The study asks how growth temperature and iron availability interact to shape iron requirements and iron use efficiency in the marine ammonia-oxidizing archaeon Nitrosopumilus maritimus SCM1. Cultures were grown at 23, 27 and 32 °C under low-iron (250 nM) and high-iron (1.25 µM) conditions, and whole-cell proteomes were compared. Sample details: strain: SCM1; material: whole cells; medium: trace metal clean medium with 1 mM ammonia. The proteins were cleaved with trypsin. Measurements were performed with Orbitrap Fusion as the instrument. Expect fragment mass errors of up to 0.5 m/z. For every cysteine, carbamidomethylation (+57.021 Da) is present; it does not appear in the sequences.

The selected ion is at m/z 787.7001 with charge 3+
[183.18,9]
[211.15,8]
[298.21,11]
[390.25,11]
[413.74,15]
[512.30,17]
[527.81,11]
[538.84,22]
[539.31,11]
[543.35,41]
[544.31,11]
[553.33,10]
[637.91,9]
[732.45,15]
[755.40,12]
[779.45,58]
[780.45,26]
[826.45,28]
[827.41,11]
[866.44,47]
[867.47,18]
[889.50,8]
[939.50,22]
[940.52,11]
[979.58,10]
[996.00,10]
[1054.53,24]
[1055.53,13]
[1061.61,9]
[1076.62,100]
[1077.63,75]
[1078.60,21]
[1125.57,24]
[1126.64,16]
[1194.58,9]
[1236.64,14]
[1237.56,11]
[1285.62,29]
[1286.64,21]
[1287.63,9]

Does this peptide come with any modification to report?
No modifications to list.

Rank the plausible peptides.
DRDGVPDAIDACPLSPETYNR
How sure: 0.99

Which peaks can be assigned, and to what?
1076.62 -> y9; 1077.63 -> y9 M+1; 779.45 -> y6; 866.44 -> y7; 543.35 -> b5; 1285.62 -> b12; 826.45 -> b8; 780.45 -> y6 M+1; 1125.57 -> b11; 1054.53 -> b10; 939.50 -> b9; 538.84 -> y9++; 1286.64 -> b12 M+1; 867.47 -> y7 M+1; 1126.64 -> b11 M+1; 413.74 -> b8++; 1236.64 -> y10; 1055.53 -> b10 M+1; 755.40 -> b7; 544.31 -> b5 M+1; 390.25 -> y6++; 1237.56 -> y10 M+1; 940.52 -> b9 M+1; 827.41 -> b8 M+1; 527.81 -> b10++; 553.33 -> y4; 979.58 -> y8

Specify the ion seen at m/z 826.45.
The peak at m/z 826.45 is the ion b8, which here means the first 8 residues (DRDGVPDA), charge 1+.